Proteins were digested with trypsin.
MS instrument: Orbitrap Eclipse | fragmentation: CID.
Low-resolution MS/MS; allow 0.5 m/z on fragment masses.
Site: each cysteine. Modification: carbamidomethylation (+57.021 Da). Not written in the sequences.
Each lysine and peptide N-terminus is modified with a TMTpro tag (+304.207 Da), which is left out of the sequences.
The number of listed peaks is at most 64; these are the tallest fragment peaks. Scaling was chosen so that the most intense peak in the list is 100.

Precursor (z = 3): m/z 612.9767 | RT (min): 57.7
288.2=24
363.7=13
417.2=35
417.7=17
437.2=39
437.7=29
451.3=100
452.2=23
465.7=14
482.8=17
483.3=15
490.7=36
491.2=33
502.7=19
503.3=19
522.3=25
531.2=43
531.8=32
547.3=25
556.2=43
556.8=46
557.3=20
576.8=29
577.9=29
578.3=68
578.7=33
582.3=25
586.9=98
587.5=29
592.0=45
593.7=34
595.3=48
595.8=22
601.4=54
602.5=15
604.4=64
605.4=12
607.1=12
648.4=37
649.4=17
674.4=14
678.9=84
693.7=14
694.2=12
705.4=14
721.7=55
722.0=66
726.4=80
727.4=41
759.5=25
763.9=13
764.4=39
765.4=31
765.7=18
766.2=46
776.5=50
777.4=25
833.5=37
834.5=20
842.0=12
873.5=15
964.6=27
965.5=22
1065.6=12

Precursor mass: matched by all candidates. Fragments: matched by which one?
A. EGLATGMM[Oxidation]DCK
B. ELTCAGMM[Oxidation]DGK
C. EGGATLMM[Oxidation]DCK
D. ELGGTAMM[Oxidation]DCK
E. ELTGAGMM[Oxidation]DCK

E; ELTGAGMM[Oxidation]DCK. Ion types: b and y; matched: 12 for A, 4 for B, 9 for C, 10 for D and 14 for E.

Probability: 98%
Peaks accounted for: y(3)++ = 363.7; b(6)++ = 417.2; y(4)++ = 437.2; y(1) = 451.3; y(1) iso1 = 452.2; b(7)++ = 482.8; y(5)++ = 502.7; y(6)++ = 531.2; b(2) = 547.3; b(8)++ = 556.2; y(8)++ = 595.3; parent-H2O+++ = 607.1; b(3) = 648.4; b(3) iso1 = 649.4; b(4) = 705.4; y(3) = 726.4; y(3) iso1 = 727.4; b(5) = 776.5; b(5) iso1 = 777.4; b(6) = 833.5; b(6) iso1 = 834.5; y(4) = 873.5; b(7) = 964.6